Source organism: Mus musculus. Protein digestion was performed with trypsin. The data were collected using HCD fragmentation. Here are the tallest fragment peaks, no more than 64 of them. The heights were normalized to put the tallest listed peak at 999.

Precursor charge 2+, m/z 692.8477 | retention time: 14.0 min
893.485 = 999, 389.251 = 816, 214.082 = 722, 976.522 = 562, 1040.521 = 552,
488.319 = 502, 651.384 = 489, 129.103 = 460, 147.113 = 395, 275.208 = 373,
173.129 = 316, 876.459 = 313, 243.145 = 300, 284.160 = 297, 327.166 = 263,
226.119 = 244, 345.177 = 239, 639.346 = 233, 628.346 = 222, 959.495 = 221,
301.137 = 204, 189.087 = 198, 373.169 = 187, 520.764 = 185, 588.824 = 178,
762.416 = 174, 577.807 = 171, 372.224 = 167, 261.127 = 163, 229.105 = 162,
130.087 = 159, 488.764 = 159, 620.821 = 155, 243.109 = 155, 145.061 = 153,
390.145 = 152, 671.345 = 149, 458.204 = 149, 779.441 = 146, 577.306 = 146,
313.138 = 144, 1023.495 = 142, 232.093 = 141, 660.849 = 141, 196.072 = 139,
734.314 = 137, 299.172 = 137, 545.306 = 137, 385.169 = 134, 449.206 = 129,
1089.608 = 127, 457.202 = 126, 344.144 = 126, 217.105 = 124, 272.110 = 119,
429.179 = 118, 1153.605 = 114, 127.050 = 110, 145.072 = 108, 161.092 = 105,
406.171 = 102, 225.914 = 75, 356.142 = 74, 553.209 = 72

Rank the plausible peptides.
(carb)-TSLM(ox)NQYVNKK
Match probability: 0.90
Other contenders: none

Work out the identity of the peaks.
129.103  y1-H2O
130.087  y1-NH3
145.061  b1
147.113  y1
214.082  b2-H2O
232.093  b2
243.109  int NQ
243.145  int NK
261.127  int LM(ox)
275.208  y2
327.166  b3-H2O
345.177  b3
372.224  y3-NH3
389.251  y3
390.145  int M(ox)NQ
406.171  int NQY
488.319  y4
488.764  y8-CH4SO(2+)
520.764  y8(2+)
545.306  y9-CH4SO(2+)
553.209  int M(ox)NQY
577.306  y9(2+)
577.807  y9(2+) iso1
588.824  y10-CH4SO(2+)
620.821  y10(2+)
651.384  y5
660.849  p-CH4SO(2+)
734.314  b6
762.416  y6-NH3
779.441  y6
876.459  y7-NH3
893.485  y7
976.522  y8-CH4SO
1023.495  y8-NH3
1040.521  y8
1089.608  y9-CH4SO
1153.605  y9